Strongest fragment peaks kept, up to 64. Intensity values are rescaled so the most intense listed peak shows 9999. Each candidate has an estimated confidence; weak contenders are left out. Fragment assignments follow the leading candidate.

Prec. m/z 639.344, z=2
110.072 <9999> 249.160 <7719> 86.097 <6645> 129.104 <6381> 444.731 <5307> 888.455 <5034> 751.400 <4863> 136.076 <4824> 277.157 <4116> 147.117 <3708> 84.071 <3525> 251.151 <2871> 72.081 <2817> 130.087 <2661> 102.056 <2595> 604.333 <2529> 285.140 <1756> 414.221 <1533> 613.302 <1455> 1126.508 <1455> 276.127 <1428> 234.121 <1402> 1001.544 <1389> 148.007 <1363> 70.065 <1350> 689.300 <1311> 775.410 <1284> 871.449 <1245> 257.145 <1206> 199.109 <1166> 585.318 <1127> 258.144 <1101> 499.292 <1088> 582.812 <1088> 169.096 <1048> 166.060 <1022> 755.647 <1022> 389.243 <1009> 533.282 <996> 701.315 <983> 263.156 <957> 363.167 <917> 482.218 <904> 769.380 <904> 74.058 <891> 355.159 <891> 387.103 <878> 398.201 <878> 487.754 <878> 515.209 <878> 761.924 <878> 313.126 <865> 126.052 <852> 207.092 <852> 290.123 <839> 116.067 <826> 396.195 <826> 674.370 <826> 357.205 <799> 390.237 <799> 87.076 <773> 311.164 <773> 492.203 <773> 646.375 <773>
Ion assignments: 110.072: immonium H, 249.160: a2, 86.097: immonium L/I, 129.104: y1-H2O, 444.731: y7++, 888.455: y7, 751.400: y6, 136.076: immonium Y, 277.157: b2, 147.117: y1, 251.151: internal IH, 130.087: y1-NH3, 102.056: immonium E, 604.333: y5, 285.140: internal HF, 414.221: internal YIH, 1001.544: y8, 775.410: b6, 871.449: b7-H2O, 257.145: internal HF-CO, 258.144: y2-H2O, 582.812: y9++, 389.243: y3, 363.167: internal FTN, 74.058: immonium T, 674.370: b5, 390.237: b3, 646.375: a5
Leading candidate: LYIHFTNLEK
Posterior probability: 99%
Modified residues: none
Calculated mass: 1276.6816 Da
Explained intensity: 68%
Cleavages seen: 8 of 9
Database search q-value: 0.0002
Observed mass: 1276.673 Da
Residues the ladder does not order: L8-E9

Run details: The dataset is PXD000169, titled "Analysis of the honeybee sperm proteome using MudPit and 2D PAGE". The material is from Apis mellifera. Semen from mature males pooled, sperm pelleted by repeated centrifugation in Hayes solution; trypsin digestion; MudPIT: strong cation exchange then C18 reverse-phase HPLC on Agilent QTOF; 2D PAGE spots on C18 with Agilent ion trap. Experimental condition: material: sperm; time: adult male, 2-3 weeks after emergence; method: MudPIT, strong cation exchange then C18, Agilent QTOF. Peptides were produced with trypsin as the protease.